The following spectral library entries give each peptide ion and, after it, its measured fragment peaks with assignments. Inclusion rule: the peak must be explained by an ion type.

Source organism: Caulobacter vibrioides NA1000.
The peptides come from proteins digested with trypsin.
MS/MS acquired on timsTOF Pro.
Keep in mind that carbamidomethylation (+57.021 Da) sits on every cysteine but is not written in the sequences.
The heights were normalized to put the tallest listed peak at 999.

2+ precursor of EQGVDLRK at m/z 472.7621
240.097:86 <b(2)-H2O>,
241.083:26 <b(2)-NH3>,
272.125:26 <internal-GVD>,
286.189:23 <y(2)-NH3>,
297.117:67 <b(3)-H2O>,
303.213:56 <y(2)>,
385.219:38 <internal-DLR>,
399.273:24 <y(3)-NH3>,
416.298:442 <y(3)>,
513.314:67 <y(4)-H2O>,
514.297:52 <y(4)-NH3>,
531.325:550 <y(4)>,
613.367:34 <y(5)-NH3>,
630.395:183 <y(5)>,
687.415:999 <y(6)>,
798.411:30 <b(7)>,
798.449:209 <y(7)-NH3>,
815.474:21 <y(7)>,
944.518:109 <precursor>
Chance of being right: 0.99

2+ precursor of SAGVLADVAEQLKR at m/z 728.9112
216.097:77 <b(3)>,
286.139:33 <internal-ADV>,
287.170:348 <a(4)>,
315.165:199 <b(4)>,
400.254:101 <a(5)>,
410.240:100 <b(5)-H2O>,
416.300:35 <y(3)>,
428.252:154 <b(5)>,
499.288:75 <b(6)>,
544.356:100 <y(4)>,
596.298:27 <b(7)-H2O>,
614.316:121 <b(7)>,
621.364:28 <y(11)(2+)>,
673.397:194 <y(5)>,
695.379:26 <b(8)-H2O>,
744.436:281 <y(6)>,
843.510:223 <y(7)>,
913.451:24 <b(10)>,
941.509:32 <y(8)-NH3>,
958.528:383 <y(8)>,
1011.564:28 <y(9)-H2O>,
1029.570:680 <y(9)>,
1125.640:29 <y(10)-NH3>,
1142.654:719 <y(10)>,
1298.744:222 <y(12)>,
1456.814:999 <precursor>
Chance of being right: 0.99

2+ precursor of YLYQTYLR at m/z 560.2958
249.159:171 <a(2)>,
277.154:105 <b(2)>,
413.218:62 <y(6)-H2O(2+)>,
451.268:75 <y(3)>,
551.285:32 <precursor-H2O(2+)>,
552.314:453 <y(4)>,
680.373:525 <y(5)>,
825.416:126 <y(6)-H2O>,
843.435:999 <y(6)>,
956.515:34 <y(7)>
Chance of being right: 0.99

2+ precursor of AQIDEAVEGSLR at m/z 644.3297
245.078:94 <internal-DE>,
313.185:120 <b(3)>,
357.174:46 <internal-QID>,
358.157:52 <internal-IDE>,
411.191:45 <b(4)-NH3>,
428.212:51 <b(4)>,
432.255:398 <y(4)>,
535.779:58 <y(10)-H2O(2+)>,
540.232:144 <b(5)-NH3>,
543.291:37 <y(5)-H2O>,
544.273:40 <y(5)-NH3>,
557.255:173 <b(5)>,
561.298:761 <y(5)>,
608.805:79 <y(11)(2+)>,
628.296:93 <b(6)>,
635.813:36 <precursor-NH3(2+)>,
660.366:611 <y(6)>,
727.357:72 <b(7)>,
731.404:906 <y(7)>,
842.442:89 <y(8)-H2O>,
860.449:37 <y(8)>,
957.467:53 <y(9)-H2O>,
975.470:999 <y(9)>,
1088.556:527 <y(10)>,
1198.606:256 <y(11)-H2O>,
1287.653:259 <precursor>
Chance of being right: 0.99